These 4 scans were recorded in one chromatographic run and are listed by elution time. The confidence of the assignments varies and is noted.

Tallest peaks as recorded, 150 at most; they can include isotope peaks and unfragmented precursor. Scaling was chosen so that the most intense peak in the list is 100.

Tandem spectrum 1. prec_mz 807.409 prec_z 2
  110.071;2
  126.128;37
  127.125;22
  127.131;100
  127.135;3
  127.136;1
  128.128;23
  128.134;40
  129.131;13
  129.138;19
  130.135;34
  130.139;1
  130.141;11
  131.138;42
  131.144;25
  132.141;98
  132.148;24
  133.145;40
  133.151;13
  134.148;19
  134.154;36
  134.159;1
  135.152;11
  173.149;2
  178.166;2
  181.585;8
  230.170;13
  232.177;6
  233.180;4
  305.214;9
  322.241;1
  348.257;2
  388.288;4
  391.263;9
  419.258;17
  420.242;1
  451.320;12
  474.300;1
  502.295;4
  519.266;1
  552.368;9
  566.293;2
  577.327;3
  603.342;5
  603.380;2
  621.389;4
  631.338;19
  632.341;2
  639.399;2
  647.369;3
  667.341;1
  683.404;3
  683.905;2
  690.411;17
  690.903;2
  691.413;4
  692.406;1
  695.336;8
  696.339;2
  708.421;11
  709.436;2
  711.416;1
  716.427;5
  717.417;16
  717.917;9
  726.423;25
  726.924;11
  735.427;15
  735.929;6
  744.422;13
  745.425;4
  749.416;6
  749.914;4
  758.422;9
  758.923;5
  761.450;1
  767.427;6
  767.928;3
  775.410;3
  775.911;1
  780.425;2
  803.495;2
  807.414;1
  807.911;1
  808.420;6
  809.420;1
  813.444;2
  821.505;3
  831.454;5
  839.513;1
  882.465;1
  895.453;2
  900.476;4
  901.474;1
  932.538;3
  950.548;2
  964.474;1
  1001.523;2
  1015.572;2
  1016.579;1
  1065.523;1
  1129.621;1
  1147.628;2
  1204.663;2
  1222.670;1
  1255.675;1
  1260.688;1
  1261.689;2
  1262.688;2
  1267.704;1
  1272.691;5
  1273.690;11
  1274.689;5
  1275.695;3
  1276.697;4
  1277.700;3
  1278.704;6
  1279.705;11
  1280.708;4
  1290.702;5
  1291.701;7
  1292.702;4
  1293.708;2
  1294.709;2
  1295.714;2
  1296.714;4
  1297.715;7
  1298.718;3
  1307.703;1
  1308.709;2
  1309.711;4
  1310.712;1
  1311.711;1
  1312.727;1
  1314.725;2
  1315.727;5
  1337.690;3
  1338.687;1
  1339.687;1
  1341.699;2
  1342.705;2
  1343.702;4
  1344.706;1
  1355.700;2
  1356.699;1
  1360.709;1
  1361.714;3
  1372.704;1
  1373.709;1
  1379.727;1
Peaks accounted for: 451.320 -> y_1 | 552.368 -> y_2 | 419.258 -> b_1 | 566.293 -> b_2 | 695.336 -> b_3 | 895.453 -> b_5 | 621.389 -> y_3-H3PO4 | 708.421 -> y_4-H3PO4 | 821.505 -> y_5-H3PO4 | 950.548 -> y_6-H3PO4 | 502.295 -> b_2-CH4SO | 631.338 -> b_3-CH4SO | 744.422 -> b_4-CH4SO | 831.454 -> b_5-CH4SO | 964.474 -> b_6-H3PO4 | 1065.523 -> b_7-H3PO4 | 391.263 -> a_1 | 667.341 -> a_3 | 758.422 -> precursor-H3PO4++ | 775.410 -> precursor-CH4SO++ | 807.414 -> precursor++ | 305.214 -> intact tag | 126.128 -> reporter ion | 127.125 -> reporter ion | 127.131 -> reporter ion | 127.135 -> reporter ion | 127.136 -> reporter ion | 128.128 -> reporter ion | 128.134 -> reporter ion | 129.131 -> reporter ion | 129.138 -> reporter ion | 130.135 -> reporter ion | 130.139 -> reporter ion | 130.141 -> reporter ion | 131.138 -> reporter ion | 131.144 -> reporter ion | 132.141 -> reporter ion | 132.148 -> reporter ion | 133.145 -> reporter ion | 133.151 -> reporter ion | 134.148 -> reporter ion | 134.154 -> reporter ion | 134.159 -> reporter ion | 135.152 -> reporter ion | 632.341 -> b_3-CH4SO isotope | 696.339 -> b_3 isotope | 745.425 -> b_4-CH4SO isotope | 758.923 -> precursor-H3PO4++ isotope | 775.911 -> precursor-CH4SO++ isotope | 807.911 -> precursor++ isotope
Peptide call: (tmtpro)-NM(ox)EISS(ph)TK(tmtpro)
Confidence: 75%
Also possible: (tmtpro)-NM(ox)EIS(ph)STK(tmtpro), 20%
The doubt is over which residue is modified.
Source protein: CDT1-like protein, putative (PF3D7_1343300, A0A5K1K996); Residues: 28-35

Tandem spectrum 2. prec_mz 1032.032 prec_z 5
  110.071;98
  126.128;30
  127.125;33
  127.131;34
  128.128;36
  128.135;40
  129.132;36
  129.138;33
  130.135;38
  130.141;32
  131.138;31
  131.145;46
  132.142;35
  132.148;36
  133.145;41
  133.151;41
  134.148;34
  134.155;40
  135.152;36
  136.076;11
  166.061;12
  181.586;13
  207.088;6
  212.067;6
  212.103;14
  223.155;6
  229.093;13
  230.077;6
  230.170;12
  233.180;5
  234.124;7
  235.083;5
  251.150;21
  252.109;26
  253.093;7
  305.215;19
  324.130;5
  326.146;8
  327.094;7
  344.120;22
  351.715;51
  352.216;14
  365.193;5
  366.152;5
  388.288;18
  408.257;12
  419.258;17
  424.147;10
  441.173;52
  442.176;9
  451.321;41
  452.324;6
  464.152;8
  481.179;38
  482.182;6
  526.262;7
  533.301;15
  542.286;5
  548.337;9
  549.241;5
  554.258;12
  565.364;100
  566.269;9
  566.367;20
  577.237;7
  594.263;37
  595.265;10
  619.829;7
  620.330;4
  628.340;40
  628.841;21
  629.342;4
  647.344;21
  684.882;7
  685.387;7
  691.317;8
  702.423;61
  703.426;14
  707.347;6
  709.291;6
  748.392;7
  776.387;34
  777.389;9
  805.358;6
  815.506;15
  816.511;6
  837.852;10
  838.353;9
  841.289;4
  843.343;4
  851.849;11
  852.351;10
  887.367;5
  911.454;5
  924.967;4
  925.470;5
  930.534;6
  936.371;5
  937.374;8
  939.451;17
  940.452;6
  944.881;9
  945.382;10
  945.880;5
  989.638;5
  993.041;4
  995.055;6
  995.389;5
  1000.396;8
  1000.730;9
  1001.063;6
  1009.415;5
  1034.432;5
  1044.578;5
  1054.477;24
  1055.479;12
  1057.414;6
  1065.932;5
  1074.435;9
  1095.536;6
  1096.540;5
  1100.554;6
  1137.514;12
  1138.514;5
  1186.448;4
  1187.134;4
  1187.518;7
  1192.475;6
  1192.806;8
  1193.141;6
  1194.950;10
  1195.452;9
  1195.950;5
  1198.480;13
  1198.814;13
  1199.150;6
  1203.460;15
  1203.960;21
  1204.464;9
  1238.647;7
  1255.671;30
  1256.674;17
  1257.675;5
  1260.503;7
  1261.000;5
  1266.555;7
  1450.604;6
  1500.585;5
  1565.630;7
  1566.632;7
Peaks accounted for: 451.321 -> y_1 | 565.364 -> y_2 | 702.423 -> y_3 | 351.715 -> y_3++ | 815.506 -> y_4 | 408.257 -> y_4++ | 930.534 -> y_5 | 1044.578 -> y_6 | 1255.671 -> y_8 | 628.340 -> y_8++ | 684.882 -> y_9++ | 924.967 -> y_13++ | 419.258 -> b_1 | 533.301 -> b_2 | 647.344 -> b_3 | 776.387 -> b_4 | 939.451 -> b_5 | 1054.477 -> b_6 | 548.337 -> y_2-NH3 | 1238.647 -> y_8-NH3 | 619.829 -> y_8-NH3++ | 1137.514 -> b_7-H3PO4 | 1266.555 -> b_8-H3PO4 | 748.392 -> a_4 | 911.454 -> a_5 | 212.103 -> internal-PN | 223.155 -> internal-IH-CO | 229.093 -> internal-NN | 230.077 -> internal-ND | 251.150 -> internal-IH | 252.109 -> internal-HN | 253.093 -> internal-DH | 324.130 -> internal-DHA | 326.146 -> internal-PNN | 344.120 -> internal-NND | 365.193 -> internal-IHN | 366.152 -> internal-HNN | 441.173 -> internal-PNND | 481.179 -> internal-HNND | 554.258 -> internal-PNNDI | 691.317 -> internal-PNNDIH | 110.071 -> imm. H | 136.076 -> imm. Y | 305.215 -> intact tag | 126.128 -> reporter ion | 127.125 -> reporter ion | 127.131 -> reporter ion | 128.128 -> reporter ion | 128.135 -> reporter ion | 129.132 -> reporter ion | 129.138 -> reporter ion | 130.135 -> reporter ion | 130.141 -> reporter ion | 131.138 -> reporter ion | 131.145 -> reporter ion | 132.142 -> reporter ion | 132.148 -> reporter ion | 133.145 -> reporter ion | 133.151 -> reporter ion | 134.148 -> reporter ion | 134.155 -> reporter ion | 135.152 -> reporter ion | 352.216 -> y_3++ isotope | 442.176 -> internal-PNND isotope | 452.324 -> y_1 isotope | 482.182 -> internal-HNND isotope | 566.367 -> y_2 isotope | 620.330 -> y_8-NH3++ isotope | 628.841 -> y_8++ isotope | 629.342 -> y_8++ 2nd isotope | 685.387 -> y_9++ isotope | 703.426 -> y_3 isotope | 777.389 -> b_4 isotope | 816.511 -> y_4 isotope | 925.470 -> y_13++ isotope | 940.452 -> b_5 isotope | 1055.479 -> b_6 isotope | 1138.514 -> b_7-H3PO4 isotope | 1256.674 -> y_8 isotope | 1257.675 -> y_8 2nd isotope
Peptide call: (tmtpro)-NNNEYDT(ph)ES(ph)DDHADQNC(cam)DIHNNDIHNNDIPNNDIHNK(tmtpro)
Confidence: 99%
Also possible: none
Theoretical neutral mass: 5155.1195 Da; Source protein: Cation transporting ATPase, putative (PF3D7_0727800, Q8IBH9); Residues: 1131-1167

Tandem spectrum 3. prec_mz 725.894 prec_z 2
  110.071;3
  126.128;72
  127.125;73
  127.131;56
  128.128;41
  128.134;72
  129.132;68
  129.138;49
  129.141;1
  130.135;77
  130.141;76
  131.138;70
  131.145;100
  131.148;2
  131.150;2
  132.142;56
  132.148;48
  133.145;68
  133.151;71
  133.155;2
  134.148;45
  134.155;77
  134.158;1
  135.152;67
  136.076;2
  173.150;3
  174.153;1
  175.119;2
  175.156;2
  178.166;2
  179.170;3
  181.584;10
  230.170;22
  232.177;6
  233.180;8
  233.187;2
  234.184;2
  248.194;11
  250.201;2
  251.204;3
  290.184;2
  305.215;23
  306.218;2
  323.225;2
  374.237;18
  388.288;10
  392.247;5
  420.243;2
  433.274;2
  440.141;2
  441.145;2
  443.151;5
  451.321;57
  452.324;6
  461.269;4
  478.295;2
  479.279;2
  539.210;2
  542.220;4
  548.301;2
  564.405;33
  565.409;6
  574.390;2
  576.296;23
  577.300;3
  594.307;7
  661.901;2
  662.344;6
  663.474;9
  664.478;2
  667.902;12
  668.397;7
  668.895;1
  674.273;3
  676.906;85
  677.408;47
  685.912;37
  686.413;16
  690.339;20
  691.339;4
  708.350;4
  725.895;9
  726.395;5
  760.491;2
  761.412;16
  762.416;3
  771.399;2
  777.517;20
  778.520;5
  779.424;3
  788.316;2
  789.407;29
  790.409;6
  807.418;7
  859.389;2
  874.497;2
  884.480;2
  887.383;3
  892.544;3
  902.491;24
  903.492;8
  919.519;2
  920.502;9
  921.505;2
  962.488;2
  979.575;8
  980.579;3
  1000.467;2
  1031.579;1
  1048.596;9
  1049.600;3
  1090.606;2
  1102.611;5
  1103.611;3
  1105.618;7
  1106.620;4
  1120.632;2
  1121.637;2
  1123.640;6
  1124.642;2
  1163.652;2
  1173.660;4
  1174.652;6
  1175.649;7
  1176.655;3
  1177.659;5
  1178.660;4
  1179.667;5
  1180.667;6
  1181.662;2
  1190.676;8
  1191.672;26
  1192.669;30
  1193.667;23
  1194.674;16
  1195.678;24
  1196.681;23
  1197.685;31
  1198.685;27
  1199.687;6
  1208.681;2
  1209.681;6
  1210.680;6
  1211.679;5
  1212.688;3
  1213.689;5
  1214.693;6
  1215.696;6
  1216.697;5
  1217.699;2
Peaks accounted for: 451.321 -> y_1 | 564.405 -> y_2 | 663.474 -> y_3 | 777.517 -> y_4 | 892.544 -> y_5 | 979.575 -> y_6 | 674.273 -> b_3 | 788.316 -> b_4 | 887.383 -> b_5 | 1000.467 -> b_6 | 760.491 -> y_4-NH3 | 461.269 -> b_2-H3PO4 | 576.296 -> b_3-H3PO4 | 690.339 -> b_4-H3PO4 | 789.407 -> b_5-H3PO4 | 902.491 -> b_6-H3PO4 | 859.389 -> a_5 | 676.906 -> precursor-H3PO4++ | 725.895 -> precursor++ | 305.215 -> intact tag | 126.128 -> reporter ion | 127.125 -> reporter ion | 127.131 -> reporter ion | 128.128 -> reporter ion | 128.134 -> reporter ion | 129.132 -> reporter ion | 129.138 -> reporter ion | 129.141 -> reporter ion | 130.135 -> reporter ion | 130.141 -> reporter ion | 131.138 -> reporter ion | 131.145 -> reporter ion | 131.148 -> reporter ion | 131.150 -> reporter ion | 132.142 -> reporter ion | 132.148 -> reporter ion | 133.145 -> reporter ion | 133.151 -> reporter ion | 133.155 -> reporter ion | 134.148 -> reporter ion | 134.155 -> reporter ion | 134.158 -> reporter ion | 135.152 -> reporter ion | 306.218 -> intact tag isotope | 452.324 -> y_1 isotope | 565.409 -> y_2 isotope | 577.300 -> b_3-H3PO4 isotope | 664.478 -> y_3 isotope | 677.408 -> precursor-H3PO4++ isotope | 691.339 -> b_4-H3PO4 isotope | 726.395 -> precursor++ isotope | 778.520 -> y_4 isotope | 790.409 -> b_5-H3PO4 isotope | 903.492 -> b_6-H3PO4 isotope | 980.579 -> y_6 isotope
Peptide call: (tmtpro)-S(ph)SDNVLK(tmtpro)
Confidence: 80%
Also possible: (tmtpro)-SS(ph)DNVLK(tmtpro), 20%
The doubt is over which residue is modified.
Source protein: Uncharacterized membrane protein (PF07_0086, Q8IBP1); Residues: 45-51

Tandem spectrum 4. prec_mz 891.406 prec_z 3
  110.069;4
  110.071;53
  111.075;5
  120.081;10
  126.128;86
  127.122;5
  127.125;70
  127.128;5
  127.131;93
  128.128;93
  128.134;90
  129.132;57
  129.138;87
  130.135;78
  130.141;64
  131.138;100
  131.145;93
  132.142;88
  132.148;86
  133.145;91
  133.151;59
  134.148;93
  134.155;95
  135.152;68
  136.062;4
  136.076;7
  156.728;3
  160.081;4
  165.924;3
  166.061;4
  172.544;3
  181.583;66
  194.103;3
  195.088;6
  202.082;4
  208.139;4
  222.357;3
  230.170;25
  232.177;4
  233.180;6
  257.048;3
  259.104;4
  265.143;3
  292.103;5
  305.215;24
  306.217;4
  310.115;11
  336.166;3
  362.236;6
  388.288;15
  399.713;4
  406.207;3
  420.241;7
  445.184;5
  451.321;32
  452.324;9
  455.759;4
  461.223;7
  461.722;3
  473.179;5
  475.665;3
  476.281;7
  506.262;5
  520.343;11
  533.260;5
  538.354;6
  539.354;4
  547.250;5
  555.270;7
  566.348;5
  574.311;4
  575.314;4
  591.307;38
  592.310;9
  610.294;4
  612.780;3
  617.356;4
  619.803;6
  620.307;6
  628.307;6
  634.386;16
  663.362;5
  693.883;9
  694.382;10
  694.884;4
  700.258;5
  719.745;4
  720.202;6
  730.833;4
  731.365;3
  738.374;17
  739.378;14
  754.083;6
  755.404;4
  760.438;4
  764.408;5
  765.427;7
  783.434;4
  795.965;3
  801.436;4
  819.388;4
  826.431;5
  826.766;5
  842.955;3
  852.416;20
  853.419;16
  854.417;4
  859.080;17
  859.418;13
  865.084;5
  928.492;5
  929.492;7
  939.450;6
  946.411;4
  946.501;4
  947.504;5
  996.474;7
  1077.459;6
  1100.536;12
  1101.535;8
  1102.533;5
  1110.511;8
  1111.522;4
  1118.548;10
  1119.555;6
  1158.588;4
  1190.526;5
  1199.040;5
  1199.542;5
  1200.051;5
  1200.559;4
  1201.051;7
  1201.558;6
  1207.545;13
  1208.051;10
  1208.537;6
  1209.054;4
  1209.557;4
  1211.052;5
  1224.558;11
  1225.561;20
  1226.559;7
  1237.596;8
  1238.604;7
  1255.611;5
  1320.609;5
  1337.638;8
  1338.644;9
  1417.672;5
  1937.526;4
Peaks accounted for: 451.321 -> y_1 | 362.236 -> b_1 | 476.281 -> b_2 | 591.307 -> b_3 | 738.374 -> b_4 | 852.416 -> b_5 | 939.450 -> b_6 | 996.474 -> b_7 | 1110.511 -> b_8 | 1224.558 -> b_9 | 1337.638 -> b_10 | 520.343 -> y_2-H3PO4 | 634.386 -> y_3-H3PO4 | 765.427 -> y_4-H3PO4 | 928.492 -> y_5-H3PO4 | 1100.536 -> y_7-H3PO4 | 1237.596 -> y_8-H3PO4 | 1320.609 -> b_10-NH3 | 259.104 -> internal-NSG | 310.115 -> internal-HGD | 473.179 -> internal-HGDY | 110.071 -> imm. H | 120.081 -> imm. F | 136.076 -> imm. Y | 305.215 -> intact tag | 126.128 -> reporter ion | 127.122 -> reporter ion | 127.125 -> reporter ion | 127.128 -> reporter ion | 127.131 -> reporter ion | 128.128 -> reporter ion | 128.134 -> reporter ion | 129.132 -> reporter ion | 129.138 -> reporter ion | 130.135 -> reporter ion | 130.141 -> reporter ion | 131.138 -> reporter ion | 131.145 -> reporter ion | 132.142 -> reporter ion | 132.148 -> reporter ion | 133.145 -> reporter ion | 133.151 -> reporter ion | 134.148 -> reporter ion | 134.155 -> reporter ion | 135.152 -> reporter ion | 111.075 -> imm. H isotope | 306.217 -> intact tag isotope | 452.324 -> y_1 isotope | 592.310 -> b_3 isotope | 739.378 -> b_4 isotope | 853.419 -> b_5 isotope | 854.417 -> b_5 2nd isotope | 1101.535 -> y_7-H3PO4 isotope | 1102.533 -> y_7-H3PO4 2nd isotope | 1111.522 -> b_8 isotope | 1238.604 -> y_8-H3PO4 isotope | 1338.644 -> b_10 isotope
Peptide call: (tmtpro)-GNDFNSGNNIHGDYMNS(ph)K(tmtpro)
Confidence: 99%
Also possible: none
Theoretical neutral mass: 2671.1983 Da; Source protein: Zinc finger protein, putative (PF3D7_1433400, Q8ILC9); Residues: 4833-4850

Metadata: The sample under study is from Plasmodium falciparum 3D7. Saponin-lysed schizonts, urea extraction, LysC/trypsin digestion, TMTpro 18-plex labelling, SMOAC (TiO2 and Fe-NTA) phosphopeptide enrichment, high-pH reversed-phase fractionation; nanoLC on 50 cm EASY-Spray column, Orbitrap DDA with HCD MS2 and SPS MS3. Recorded for this sample: strain: 3D7; material: schizonts; treatment: compound 2 for 2 h then washout for 15 min; extract: phosphopeptides (SMOAC TiO2 and Fe-NTA), high pH reversed-phase fraction; tmt mix: PKG-GFP control, pkg T695A and pkg T695E lines (rapamycin treated), 3 biological x 2 technical replicates; fraction: 4. The sample was digested using trypsin. Measured on Orbitrap Eclipse (HCD).